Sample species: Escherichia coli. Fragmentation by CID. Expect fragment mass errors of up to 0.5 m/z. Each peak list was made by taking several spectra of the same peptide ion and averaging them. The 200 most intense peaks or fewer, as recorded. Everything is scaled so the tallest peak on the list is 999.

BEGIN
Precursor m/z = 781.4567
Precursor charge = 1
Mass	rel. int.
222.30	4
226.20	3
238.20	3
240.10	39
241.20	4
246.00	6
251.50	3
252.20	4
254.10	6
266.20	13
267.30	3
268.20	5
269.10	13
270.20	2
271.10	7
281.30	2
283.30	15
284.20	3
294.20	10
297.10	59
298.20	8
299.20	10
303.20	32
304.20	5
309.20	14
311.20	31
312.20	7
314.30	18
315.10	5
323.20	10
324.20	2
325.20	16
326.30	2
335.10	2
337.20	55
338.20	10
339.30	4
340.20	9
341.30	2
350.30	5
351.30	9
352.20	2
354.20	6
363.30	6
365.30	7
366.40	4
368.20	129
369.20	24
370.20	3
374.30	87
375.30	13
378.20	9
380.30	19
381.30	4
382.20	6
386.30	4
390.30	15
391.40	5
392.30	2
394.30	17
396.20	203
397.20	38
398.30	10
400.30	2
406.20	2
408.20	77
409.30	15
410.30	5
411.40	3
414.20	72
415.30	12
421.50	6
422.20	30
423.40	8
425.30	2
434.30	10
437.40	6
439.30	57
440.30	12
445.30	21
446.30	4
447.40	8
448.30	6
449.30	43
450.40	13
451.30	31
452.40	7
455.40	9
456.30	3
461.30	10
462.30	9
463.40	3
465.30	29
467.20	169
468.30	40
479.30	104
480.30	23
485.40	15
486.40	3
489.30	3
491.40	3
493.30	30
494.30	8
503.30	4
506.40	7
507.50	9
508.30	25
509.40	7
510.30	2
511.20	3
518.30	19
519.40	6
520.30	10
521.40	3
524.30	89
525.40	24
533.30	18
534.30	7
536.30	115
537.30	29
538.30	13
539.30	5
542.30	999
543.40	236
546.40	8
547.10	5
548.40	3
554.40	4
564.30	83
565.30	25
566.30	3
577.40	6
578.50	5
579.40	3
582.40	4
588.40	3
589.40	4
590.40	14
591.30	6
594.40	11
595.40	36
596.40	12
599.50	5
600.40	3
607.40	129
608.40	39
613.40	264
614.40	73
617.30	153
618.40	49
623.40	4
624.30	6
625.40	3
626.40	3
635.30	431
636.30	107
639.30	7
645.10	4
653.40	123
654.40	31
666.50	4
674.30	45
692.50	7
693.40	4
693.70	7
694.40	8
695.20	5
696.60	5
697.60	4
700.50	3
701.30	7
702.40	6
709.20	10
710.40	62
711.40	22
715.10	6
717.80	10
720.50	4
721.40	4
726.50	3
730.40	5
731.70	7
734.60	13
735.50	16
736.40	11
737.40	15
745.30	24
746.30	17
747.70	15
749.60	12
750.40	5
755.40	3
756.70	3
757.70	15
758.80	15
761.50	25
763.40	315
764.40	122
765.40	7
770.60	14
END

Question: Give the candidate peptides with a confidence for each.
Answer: APAPAAGVK
Confidence: 0.99
Other possibilities: -

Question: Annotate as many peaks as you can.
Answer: 374.30 y4; 542.30 y6; 613.40 y7; 479.30 b6; 536.30 b7; 635.30 b8; 617.30 b8-H2O; 607.40 a8; 763.40 p-H2O; 375.30 y4 isotope; 480.30 b6 isotope; 537.30 b7 isotope; 543.40 y6 isotope; 614.40 y7 isotope; 618.40 b8-H2O isotope; 636.30 b8 isotope

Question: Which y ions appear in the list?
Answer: y4, y6 and y7.

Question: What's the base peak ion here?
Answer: The ion at m/z 542.30 is y6, corresponding to the last 6 residues (PAAGVK), charge 1+.

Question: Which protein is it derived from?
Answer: Dihydrolipoyllysine-residue acetyltransferase component of pyruvate dehydrogenase complex (aceF, P06959), residues 199 to 207.